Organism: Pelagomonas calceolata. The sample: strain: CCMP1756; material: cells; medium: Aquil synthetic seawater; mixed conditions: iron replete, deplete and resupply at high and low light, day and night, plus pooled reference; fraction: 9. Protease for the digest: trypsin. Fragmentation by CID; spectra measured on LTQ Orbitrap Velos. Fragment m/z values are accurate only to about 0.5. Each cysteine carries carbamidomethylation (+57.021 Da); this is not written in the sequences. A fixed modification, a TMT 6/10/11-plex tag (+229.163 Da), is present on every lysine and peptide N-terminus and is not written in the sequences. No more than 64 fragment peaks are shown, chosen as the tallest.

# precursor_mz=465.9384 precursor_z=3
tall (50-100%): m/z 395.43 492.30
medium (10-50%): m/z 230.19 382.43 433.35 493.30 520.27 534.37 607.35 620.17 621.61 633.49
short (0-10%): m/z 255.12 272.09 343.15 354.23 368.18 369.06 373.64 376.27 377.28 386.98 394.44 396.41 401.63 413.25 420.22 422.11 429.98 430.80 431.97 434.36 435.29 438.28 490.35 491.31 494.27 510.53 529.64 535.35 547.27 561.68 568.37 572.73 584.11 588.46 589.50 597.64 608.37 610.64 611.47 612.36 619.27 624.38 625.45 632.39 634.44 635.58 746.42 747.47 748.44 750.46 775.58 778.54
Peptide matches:
- FDDRVTGK, probability 99%
Formula: C56[13C]8H104N14[15N]2O18
Calculated mass: 1394.7924 Da
Matched intensity: 59%
Bond coverage: 6 of 7
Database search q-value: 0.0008
Protein match: Thiamine pyrophosphate enzyme central domain-containing protein (PCAL00307_LOCUS11637, A0A7S3ZWF5)
Residues: 20-27
Taxon: Pelagomonas calceolata
Neutral mass: 1394.793 Da
Order not shown by the fragments: F1-D2
Identified fragments: 376.27 = y1, 433.35 = y2, 534.37 = y3, 633.49 = y4, 395.43 = y5^2, 492.30 = b2, 607.35 = b3, 382.43 = b4^2, 746.42 = b4-NH3, 434.36 = y2 iso1, 493.30 = b2 iso1, 535.35 = y3 iso1, 608.37 = b3 iso1, 634.44 = y4 iso1